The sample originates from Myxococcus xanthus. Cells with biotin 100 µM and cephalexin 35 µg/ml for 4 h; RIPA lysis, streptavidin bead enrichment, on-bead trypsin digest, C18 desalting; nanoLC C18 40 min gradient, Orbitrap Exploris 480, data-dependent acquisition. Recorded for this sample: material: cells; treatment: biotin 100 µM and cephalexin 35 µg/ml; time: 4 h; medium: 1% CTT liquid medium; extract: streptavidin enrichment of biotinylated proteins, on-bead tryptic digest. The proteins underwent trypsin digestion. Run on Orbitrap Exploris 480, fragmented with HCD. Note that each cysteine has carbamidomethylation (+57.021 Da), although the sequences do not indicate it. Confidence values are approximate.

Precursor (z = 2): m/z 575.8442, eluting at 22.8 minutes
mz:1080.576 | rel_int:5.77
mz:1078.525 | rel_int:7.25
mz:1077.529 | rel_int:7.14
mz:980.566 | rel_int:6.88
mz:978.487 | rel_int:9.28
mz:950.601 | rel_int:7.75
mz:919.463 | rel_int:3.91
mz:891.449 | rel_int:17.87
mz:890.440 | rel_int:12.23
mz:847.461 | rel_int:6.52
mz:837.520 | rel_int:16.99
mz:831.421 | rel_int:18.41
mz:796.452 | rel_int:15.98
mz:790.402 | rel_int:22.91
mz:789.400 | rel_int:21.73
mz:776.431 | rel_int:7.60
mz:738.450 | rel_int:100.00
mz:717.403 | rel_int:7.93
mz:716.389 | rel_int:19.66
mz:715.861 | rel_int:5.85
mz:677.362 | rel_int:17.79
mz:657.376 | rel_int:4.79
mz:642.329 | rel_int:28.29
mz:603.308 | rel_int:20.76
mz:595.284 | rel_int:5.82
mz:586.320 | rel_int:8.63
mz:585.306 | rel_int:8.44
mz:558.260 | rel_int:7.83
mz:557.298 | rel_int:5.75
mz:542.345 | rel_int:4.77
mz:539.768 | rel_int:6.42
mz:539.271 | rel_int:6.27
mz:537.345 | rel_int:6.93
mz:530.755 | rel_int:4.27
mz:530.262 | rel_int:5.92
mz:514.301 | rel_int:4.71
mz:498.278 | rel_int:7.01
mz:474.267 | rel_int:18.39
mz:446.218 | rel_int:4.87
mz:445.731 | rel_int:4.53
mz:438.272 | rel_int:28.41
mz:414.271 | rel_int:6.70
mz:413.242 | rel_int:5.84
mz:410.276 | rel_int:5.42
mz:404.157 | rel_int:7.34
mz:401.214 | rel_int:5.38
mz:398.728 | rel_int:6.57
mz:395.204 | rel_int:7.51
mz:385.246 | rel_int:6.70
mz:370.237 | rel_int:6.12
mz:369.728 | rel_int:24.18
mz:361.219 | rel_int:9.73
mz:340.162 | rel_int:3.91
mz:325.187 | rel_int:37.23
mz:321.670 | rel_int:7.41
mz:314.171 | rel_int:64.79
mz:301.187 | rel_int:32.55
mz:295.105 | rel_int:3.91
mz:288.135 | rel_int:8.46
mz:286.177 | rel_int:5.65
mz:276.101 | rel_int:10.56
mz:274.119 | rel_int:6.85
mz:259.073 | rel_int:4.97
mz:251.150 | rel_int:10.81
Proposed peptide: AEIVPVQIPGK [very high, 99%]
Molecular formula: C53H91N13O15; Intensity explained: 42%; Cleavages seen: 5 of 10; Observed mass: 1149.674 Da
Ions assigned: 301.187: y3, 414.271: y4, 738.450: y7, 369.728: y7++, 837.520: y8, 950.601: y9, 314.171: b3, 413.242: b4, 361.219: y7-NH3++, 286.177: a3, 385.246: a4, 325.187: int PVQ, 438.272: int PVQI